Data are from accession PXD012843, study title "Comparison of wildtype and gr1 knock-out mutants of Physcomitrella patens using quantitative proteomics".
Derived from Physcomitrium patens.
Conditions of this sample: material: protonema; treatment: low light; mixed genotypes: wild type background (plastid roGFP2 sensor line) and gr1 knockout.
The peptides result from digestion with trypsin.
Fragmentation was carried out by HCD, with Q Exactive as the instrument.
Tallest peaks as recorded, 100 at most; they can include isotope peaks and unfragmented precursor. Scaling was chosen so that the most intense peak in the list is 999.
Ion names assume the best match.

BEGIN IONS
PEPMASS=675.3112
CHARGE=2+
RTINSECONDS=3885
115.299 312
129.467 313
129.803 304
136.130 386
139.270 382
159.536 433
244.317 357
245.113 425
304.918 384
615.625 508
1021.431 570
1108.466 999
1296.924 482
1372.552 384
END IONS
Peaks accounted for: y10 at 1108.466, y9 at 1021.431
Assignment: AAVSGDNNDSIMR, about even, 60%